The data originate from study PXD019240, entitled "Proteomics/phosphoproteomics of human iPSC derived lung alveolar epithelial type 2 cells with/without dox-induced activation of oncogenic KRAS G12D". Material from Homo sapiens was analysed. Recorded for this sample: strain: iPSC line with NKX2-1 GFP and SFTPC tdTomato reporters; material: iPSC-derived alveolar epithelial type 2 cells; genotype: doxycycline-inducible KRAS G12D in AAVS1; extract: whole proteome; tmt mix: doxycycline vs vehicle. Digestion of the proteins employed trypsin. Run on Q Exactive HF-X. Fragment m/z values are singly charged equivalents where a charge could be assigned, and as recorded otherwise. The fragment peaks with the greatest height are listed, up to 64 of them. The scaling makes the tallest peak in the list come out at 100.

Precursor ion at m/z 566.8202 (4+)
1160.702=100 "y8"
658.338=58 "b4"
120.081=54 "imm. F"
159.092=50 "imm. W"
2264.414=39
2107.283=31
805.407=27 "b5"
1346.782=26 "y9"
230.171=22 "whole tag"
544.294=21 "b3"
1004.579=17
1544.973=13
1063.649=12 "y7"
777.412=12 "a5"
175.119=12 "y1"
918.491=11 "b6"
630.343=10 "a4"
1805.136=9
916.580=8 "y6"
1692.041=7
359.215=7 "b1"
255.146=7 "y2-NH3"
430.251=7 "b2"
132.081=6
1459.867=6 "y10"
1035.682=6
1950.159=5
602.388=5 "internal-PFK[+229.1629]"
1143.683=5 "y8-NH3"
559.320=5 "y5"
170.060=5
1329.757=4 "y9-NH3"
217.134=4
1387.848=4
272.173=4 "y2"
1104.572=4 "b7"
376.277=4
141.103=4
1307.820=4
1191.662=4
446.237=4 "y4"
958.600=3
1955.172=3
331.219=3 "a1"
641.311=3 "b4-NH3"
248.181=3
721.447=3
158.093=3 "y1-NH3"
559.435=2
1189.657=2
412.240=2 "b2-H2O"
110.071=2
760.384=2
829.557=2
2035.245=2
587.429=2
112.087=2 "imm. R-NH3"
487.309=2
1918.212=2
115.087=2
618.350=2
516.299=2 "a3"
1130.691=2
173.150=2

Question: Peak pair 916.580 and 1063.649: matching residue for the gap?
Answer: Difference 147.069, in line with phenylalanine (F) (residue mass 147.068).

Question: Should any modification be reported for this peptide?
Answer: Yes, list a TMT 6/10/11-plex tag on the N-terminus and a TMT 6/10/11-plex tag on K10.

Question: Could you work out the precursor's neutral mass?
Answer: 2263.252 Da [(m/z − 1.00728) × 4].

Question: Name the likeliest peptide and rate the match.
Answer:
  [+229.1629]-EANNFLWPFK[+229.1629]LSSPR [very high, 99%]

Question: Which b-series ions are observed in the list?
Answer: b1, b2, b3, b4, b5, b6 and b7.